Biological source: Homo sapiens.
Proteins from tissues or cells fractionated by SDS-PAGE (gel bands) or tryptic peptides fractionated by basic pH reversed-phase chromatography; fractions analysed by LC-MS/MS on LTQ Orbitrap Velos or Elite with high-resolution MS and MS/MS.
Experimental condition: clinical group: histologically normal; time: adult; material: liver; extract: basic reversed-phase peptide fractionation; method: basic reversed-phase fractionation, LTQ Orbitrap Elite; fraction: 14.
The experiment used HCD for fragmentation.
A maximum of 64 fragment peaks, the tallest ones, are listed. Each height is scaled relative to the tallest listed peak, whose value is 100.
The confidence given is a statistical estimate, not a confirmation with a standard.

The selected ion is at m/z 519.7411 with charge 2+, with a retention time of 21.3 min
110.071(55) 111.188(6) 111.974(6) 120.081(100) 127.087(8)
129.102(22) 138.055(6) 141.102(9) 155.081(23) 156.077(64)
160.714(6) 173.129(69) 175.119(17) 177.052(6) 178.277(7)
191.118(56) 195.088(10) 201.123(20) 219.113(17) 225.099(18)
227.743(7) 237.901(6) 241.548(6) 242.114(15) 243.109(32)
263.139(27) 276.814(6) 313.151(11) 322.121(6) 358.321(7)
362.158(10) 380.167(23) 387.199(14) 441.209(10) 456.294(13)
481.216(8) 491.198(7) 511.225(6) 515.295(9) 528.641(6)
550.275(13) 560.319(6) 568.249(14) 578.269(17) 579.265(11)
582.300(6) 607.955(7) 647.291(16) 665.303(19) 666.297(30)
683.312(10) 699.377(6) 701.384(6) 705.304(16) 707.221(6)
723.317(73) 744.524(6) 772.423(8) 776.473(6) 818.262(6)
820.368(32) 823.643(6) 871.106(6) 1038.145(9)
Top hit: FAPGSAQHSH, probability 0.99
Mods: none
Elemental formula: C45H63N15O14
Precursor mass error: -0.2 ppm
Observed mass: 1037.468 Da
Stretches of unproven order: F1-A2, A6-Q7
Identified fragments:
mz,ion
156.077,y_1+
243.109,y_2+
380.167,y_3+
579.265,y_5+
666.297,y_6+
723.317,y_7+
362.158,y_7++
820.368,y_8+
219.113,b_2+
225.099,y_2-H2O+
491.198,y_4-NH3+
705.304,y_7-H2O+
191.118,a_2+
511.225,prec-NH3++
127.087,int(PG-CO)
155.081,int(PG)
242.114,int(PGS)
313.151,int(APGS)
441.209,int(PGSAQ)
578.269,int(PGSAQH)
110.071,H immonium
120.081,F immonium